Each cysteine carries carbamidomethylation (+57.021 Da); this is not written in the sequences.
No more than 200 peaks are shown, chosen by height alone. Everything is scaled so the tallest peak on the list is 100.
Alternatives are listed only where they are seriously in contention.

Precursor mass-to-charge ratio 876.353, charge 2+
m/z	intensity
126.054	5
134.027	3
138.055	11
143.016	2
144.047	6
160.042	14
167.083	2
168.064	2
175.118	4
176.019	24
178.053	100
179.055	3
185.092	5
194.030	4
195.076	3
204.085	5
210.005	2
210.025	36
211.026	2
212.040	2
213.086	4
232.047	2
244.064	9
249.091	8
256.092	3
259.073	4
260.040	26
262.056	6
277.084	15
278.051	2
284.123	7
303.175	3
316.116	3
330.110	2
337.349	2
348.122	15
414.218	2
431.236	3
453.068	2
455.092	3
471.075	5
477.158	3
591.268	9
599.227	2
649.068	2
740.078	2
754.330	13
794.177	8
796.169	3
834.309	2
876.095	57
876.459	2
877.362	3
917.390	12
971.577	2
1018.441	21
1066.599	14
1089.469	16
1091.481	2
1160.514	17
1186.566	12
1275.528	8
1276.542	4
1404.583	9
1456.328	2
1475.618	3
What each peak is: [(175.118, "y1 +R"), (303.175, "y2 +Q"), (431.236, "y3 +Q"), (591.268, "y4 +C"), (754.330, "y5 +Y"), (917.390, "y6 +Y"), (1018.441, "y7 +T"), (1089.469, "y8 +A"), (1160.514, "y9 +A"), (1275.528, "y10 +D"), (1404.583, "y11 +E"), (1475.618, "y12 +A"), (277.084, "b2 +M(ox)E"), (348.122, "b3 +A"), (477.158, "b4 +E"), (213.086, "b2-CH4SO"), (259.073, "b2-H2O"), (284.123, "b3-CH4SO"), (330.110, "b3-H2O"), (599.227, "b6-CH4SO"), (249.091, "a2"), (316.116, "internal AED"), (1276.542, "y10 isotope")]
Match: M(ox)EAEDAATYYCQQR
Match confidence: confident, 99%
PTMs: oxidation on M1 | Share of listed intensity explained: 31% | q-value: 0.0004 | Neutral mass: 1750.691 Da | Order not shown by the fragments: M1-E2

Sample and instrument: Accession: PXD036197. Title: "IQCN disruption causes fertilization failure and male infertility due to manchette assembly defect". Source organism: Mus musculus. The sample: strain: C57BL/6J; material: testis; time: 8 weeks of age; extract: calmodulin immunoprecipitation eluate. Peptides were generated by digestion with trypsin. MS/MS acquired on Q Exactive HF. Fragment peaks have been charge-reduced to 1+ wherever their charge could be determined.